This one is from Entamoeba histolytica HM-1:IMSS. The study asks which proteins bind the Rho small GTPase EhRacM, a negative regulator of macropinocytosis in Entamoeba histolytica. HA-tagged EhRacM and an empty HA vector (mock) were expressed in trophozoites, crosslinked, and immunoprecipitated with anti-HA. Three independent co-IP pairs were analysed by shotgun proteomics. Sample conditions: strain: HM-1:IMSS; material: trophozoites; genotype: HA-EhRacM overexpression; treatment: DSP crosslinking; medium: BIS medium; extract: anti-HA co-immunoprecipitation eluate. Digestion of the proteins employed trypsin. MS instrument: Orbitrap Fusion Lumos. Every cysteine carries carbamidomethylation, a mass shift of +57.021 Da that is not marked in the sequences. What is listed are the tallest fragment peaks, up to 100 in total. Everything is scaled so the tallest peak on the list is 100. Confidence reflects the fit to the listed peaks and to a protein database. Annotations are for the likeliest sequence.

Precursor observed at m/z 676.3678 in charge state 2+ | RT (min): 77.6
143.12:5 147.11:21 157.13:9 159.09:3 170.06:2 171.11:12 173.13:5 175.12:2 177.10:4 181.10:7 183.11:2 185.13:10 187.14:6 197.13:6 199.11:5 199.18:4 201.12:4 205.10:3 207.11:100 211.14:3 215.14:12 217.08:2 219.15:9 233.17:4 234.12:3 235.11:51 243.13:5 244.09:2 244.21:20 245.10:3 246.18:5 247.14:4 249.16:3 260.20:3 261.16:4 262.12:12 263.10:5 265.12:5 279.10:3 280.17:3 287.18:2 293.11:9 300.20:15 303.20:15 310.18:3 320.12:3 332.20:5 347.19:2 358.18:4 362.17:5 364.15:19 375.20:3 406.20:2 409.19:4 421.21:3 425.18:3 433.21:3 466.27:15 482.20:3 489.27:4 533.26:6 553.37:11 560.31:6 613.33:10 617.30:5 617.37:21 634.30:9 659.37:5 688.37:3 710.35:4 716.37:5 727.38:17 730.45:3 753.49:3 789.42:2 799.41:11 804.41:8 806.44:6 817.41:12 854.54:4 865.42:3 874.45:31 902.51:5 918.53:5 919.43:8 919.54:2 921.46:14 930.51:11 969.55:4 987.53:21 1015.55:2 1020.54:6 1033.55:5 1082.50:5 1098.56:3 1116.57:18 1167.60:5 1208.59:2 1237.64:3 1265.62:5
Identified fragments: 147.11 y1; 246.18 y2; 489.27 y4; 560.31 y5; 659.37 y6; 806.44 y7; 921.46 y8; 1020.54 y9; 1167.60 y10; 185.13 b2; 332.20 b3; 789.42 y7-NH3; 157.13 a2
Ranked matches: {"ALFVDFVADQVK": 0.90}
Formula: C64H98N14O18
Mass error: +2.0 ppm
Matched intensity: 12%
Bond coverage: 9 of 11
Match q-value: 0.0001
Protein match: WD domain containing protein (EHI_140750, C4M3P7)
Position in protein: 761-772
Neutral mass: 1350.721 Da
Order taken from the database: A1-L2, D9-Q10
Probable co-eluting peptide: LGFDTSIPM[Oxidation]LLK [z=2] - 171.11 b2; 260.20 y2; 433.21 b4; 617.37 y5; 730.45 y6; 918.53 y8; 1033.55 y9; 1237.64 y11